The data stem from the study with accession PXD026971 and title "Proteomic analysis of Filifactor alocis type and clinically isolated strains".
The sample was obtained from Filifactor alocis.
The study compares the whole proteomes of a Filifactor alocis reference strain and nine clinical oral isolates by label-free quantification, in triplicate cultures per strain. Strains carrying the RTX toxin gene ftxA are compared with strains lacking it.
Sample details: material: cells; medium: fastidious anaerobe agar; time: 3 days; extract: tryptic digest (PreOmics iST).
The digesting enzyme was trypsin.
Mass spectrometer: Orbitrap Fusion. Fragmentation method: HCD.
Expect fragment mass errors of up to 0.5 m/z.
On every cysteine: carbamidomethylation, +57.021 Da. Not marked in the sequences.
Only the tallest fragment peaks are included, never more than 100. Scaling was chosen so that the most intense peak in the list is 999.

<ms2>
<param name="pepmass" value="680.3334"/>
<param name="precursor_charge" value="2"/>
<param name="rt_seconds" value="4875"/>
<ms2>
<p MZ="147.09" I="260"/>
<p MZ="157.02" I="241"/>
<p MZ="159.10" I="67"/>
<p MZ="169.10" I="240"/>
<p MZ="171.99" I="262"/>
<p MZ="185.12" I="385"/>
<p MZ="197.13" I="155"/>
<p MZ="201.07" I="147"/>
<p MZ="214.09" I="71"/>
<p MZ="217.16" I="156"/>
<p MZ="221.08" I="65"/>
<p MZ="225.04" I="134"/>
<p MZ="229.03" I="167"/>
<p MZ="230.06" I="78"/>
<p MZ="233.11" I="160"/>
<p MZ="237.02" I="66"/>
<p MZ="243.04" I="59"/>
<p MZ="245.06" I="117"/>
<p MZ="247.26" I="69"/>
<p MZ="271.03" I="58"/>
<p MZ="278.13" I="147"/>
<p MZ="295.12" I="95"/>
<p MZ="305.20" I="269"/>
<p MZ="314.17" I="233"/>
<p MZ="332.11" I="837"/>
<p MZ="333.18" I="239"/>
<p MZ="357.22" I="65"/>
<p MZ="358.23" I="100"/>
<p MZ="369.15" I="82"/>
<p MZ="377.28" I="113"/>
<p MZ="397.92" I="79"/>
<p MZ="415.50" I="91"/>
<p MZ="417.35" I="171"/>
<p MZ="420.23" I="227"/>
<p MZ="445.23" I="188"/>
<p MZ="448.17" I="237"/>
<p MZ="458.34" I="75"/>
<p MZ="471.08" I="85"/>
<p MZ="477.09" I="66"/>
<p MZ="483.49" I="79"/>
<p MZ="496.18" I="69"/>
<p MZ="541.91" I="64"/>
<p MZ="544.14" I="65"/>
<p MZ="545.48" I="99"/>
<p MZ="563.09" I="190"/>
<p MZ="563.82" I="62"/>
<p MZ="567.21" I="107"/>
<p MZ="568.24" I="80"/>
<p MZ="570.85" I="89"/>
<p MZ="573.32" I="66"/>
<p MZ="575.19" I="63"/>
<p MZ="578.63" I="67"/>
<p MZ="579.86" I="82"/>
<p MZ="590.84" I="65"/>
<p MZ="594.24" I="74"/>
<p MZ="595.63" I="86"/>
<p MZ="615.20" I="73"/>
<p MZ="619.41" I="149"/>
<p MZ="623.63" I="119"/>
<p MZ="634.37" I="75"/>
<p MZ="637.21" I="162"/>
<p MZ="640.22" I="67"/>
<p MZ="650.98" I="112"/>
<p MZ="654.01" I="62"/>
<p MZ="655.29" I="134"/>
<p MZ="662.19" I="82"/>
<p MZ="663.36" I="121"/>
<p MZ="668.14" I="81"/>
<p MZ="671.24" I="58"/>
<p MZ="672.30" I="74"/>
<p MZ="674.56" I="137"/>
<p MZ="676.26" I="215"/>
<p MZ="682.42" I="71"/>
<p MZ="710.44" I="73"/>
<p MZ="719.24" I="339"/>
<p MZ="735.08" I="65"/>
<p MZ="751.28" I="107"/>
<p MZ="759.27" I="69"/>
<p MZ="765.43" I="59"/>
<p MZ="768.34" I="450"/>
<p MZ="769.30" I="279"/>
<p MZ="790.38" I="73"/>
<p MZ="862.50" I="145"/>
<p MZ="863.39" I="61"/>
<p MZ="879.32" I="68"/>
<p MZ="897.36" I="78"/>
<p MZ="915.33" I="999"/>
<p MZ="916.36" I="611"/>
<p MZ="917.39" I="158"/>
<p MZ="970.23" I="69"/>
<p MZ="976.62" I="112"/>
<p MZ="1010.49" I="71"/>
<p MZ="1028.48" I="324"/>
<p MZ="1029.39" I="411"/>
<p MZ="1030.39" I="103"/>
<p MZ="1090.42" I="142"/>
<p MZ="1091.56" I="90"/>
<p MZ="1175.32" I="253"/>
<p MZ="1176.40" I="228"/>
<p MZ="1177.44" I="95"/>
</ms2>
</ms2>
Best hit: SPFIFSNFN[Deamidated]GTK
Posterior probability: 99%
Alternatives: n/a
Mods: deamidation on N9 | Calculated monoisotopic mass: 1358.6507 Da | Precursor mass error: +1.2 ppm | Protein match: Oligoendopeptidase, M3 family (HMPREF0389_00926, D6GQF1) | Location: 336-347 | Species: Filifactor alocis | Order not shown by the fragments: S1-P2, S6-N7, G10-T11
Annotated peaks:
  147.09 y(1)
  305.20 y(3)
  420.23 y(4)
  567.21 y(5)
  768.34 y(7)
  915.33 y(8)
  458.34 y(8)^2
  1028.48 y(9)
  185.12 b(2)
  332.11 b(3)
  445.23 b(4)
  751.28 y(7)-NH3
  897.36 y(8)-H2O
  1010.49 y(9)-H2O
  314.17 b(3)-H2O
  157.02 a(2)
  765.43 a(7)
  769.30 y(7) isotope
  916.36 y(8) isotope